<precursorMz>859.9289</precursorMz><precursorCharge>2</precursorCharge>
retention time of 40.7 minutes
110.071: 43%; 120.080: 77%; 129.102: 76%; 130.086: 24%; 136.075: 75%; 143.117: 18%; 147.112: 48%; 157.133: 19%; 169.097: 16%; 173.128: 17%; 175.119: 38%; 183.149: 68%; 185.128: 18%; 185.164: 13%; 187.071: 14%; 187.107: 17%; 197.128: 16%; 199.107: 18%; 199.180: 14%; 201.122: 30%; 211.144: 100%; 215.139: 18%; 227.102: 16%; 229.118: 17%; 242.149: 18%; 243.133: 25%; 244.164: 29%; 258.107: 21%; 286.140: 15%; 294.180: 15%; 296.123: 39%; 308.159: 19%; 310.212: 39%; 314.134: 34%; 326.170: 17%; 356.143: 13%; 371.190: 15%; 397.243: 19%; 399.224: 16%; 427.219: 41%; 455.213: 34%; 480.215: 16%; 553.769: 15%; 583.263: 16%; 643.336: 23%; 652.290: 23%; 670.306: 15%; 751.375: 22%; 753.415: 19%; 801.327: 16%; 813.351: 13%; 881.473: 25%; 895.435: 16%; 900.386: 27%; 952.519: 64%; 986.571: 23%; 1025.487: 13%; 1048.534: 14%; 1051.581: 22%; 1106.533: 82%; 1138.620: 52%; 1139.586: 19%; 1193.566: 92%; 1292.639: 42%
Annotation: 147.112 y_1 +K | 294.180 y_2 +F | 1106.533 y_10 | 553.769 y_10++ | 1193.566 y_11 +S | 1292.639 y_12 +V | 314.134 b_3 +DTP | 427.219 b_4 +L | 129.102 y_1-H2O | 130.086 y_1-NH3 | 296.123 b_3-H2O | 286.140 a_3 | 399.224 a_4 | 310.212 int PLV | 356.143 int PEE | 371.190 int AAEV | 397.243 int PLVS | 120.080 imm(F)
Proposed peptide: DTPLVSPEESAAEVFK
How sure: fairly confident
Other possibilities: none in contention
Modified residues: none
Monoisotopic mass: 1717.8410 Da
Intensity explained: 37%
Cleavages seen: 6 of 15
Measured neutral mass: 1717.843 Da
Order not fixed by the main ion series: D1-P3, P7-V14

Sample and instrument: The protease used was trypsin. Spectra from Orbitrap Exploris 480, fragmentation method HCD.